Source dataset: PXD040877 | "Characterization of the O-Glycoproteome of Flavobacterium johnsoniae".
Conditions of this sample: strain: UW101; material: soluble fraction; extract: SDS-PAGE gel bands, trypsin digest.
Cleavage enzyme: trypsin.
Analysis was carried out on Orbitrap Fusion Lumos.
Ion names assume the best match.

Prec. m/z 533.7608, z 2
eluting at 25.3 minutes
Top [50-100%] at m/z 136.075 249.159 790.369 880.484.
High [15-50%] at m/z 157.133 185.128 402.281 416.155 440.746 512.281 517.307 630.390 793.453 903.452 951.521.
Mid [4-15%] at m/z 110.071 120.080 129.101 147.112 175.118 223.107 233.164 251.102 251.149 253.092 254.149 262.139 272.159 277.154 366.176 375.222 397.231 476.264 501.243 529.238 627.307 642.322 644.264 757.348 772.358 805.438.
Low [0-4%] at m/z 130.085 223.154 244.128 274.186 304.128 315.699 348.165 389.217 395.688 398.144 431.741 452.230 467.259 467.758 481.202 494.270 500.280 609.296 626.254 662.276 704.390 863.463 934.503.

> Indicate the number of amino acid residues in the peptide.
The peptide has 8 residues.

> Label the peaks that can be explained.
mz,ion
147.11,y(1) +K
262.14,y(2) +D
375.22,y(3) +L
512.28,y(4) +H
627.31,y(5) +D
790.37,y(6) +Y
395.69,y(6) 2+
903.45,y(7) +L
452.23,y(7) 2+
277.15,b(2) +YL
129.10,y(1)-H2O
130.09,y(1)-NH3
244.13,y(2)-H2O
494.27,y(4)-H2O
609.30,y(5)-H2O
772.36,y(6)-H2O
249.16,a(2)
223.15,int(HL-CO)
251.15,int(HL)
253.09,int(DH)
366.18,int(DHL)
416.16,int(YDH)
481.20,int(DHLD)
529.24,int(LYDH)
110.07,imm. H
136.08,imm. Y

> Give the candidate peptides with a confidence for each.
YLYDHLDK
Est. probability: 0.99
Apparently also in the isolation window: LASYLDKVR, charge 2, m/z 532.80; its peaks: y(1) 175.12, b(2) 185.13, b(3) 272.16, y(2) 274.19, y(3) 402.28, y(4) 517.31, y(5) 630.39, y(6) 793.45, y(7) 880.48, y(8) 951.52